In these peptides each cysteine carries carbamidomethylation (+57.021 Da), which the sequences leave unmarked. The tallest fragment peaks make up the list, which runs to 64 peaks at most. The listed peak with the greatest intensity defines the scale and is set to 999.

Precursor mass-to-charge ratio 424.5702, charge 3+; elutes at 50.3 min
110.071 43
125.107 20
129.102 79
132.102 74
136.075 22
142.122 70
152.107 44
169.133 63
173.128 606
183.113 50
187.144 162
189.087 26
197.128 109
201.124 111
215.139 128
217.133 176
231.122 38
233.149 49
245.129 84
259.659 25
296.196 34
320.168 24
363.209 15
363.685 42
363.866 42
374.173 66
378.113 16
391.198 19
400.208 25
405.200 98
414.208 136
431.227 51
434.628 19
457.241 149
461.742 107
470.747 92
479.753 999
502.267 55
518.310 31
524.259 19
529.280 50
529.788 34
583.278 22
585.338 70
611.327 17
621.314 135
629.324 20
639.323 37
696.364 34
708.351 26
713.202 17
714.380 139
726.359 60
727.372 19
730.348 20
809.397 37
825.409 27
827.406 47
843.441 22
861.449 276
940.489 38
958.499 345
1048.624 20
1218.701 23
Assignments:
| m/z | ion |
|---|---|
| 110.071 | H immonium |
| 132.102 | y1 |
| 173.128 | internal-TV-28 |
| 183.113 | internal-TV-18 |
| 187.144 | a2 |
| 189.087 | internal-ST |
| 197.128 | b2-18 |
| 201.124 | internal-TV |
| 215.139 | b2 |
| 217.133 | internal-PF-28 |
| 233.149 | y2 |
| 245.129 | internal-PF |
| 296.196 | b3-18 |
| 320.168 | y8^3 |
| 374.173 | internal-PFE |
| 431.227 | y7^2 |
| 457.241 | y4 |
| 470.747 | y8-18^2 |
| 479.753 | y8^2 |
| 502.267 | internal-PFEK |
| 585.338 | y5 |
| 639.323 | internal-PFEKH |
| 696.364 | y6-18 |
| 714.380 | y6 |
| 726.359 | internal-PFEKHS |
| 843.441 | y7-18 |
| 861.449 | y7 |
| 940.489 | y8-18 |
| 958.499 | y8 |
Peptide call: LTVPFEKHSTL
ID confidence: confident, 99%
Modifications: none
Monoisotopic mass: 1270.6921 Da
Error: -2.6 ppm
Intensity explained: 74%
Organism: Homo sapiens
Measured neutral mass: 1270.689 Da
Order not shown by the fragments: L1-T2, H8-S9

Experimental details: Origin (species): Homo sapiens. Fragmentation | HCD.